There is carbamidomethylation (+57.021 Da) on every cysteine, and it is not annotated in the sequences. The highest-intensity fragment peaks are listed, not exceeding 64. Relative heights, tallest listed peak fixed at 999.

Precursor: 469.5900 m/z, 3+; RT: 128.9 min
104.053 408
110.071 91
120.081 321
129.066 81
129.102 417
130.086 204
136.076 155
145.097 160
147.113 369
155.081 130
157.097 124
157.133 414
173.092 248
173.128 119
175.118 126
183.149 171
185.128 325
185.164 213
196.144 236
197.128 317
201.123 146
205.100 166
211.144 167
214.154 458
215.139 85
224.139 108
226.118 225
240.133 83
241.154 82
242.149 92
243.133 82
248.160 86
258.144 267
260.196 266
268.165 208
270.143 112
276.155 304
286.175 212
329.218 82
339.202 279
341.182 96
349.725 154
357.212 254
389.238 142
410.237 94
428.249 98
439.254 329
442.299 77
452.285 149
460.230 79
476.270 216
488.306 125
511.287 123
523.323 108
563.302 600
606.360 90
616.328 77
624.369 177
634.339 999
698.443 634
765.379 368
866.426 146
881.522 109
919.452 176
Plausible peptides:
  LATALATMASSIEK (secure, 99%)
Modifications: none; Elemental formula: C60H107N15O21S; Monoisotopic mass: 1405.7487 Da; Intensity explained: 59%; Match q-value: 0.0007; Residues the ladder does not order: L1-A2, L5-A6
Assignments: M immonium (104.053); y1-H2O (129.102); y1-NH3 (130.086); int AT-CO (145.097); y1 (147.113); int AT-H2O (155.081); a2 (157.133); int AT (173.092); int SI-CO (173.128); b2 (185.128); int SI (201.123); int IE-CO (215.139); int IE (243.133); y2-H2O (258.144); b3-H2O (268.165); y2 (276.155); b3 (286.175); a4 (329.218); b4-H2O (339.202); b4 (357.212); y3 (389.238); b5-H2O (452.285); y9-H2O 2+ (460.230); y4 (476.270); b6-H2O (523.323); y5 (563.302); y6-H2O (616.328); b7-H2O (624.369); y6 (634.339); y7 (765.379); y8 (866.426); y9-H2O (919.452)

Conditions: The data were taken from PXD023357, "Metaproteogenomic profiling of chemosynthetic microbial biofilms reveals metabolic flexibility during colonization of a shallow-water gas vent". Sample conditions: organism: microbial mat metagenome (Epsilon- and Gammaproteobacteria); material: filamentous microbial biofilm; setting: shallow-water marine gas vent, about 3 m depth; extract: total protein, Laemmli buffer and urea, in-gel trypsin digest; method: label-free nanoLC-MS/MS, C18, Q Exactive HF, data-dependent acquisition. Enzyme used for proteolysis: trypsin.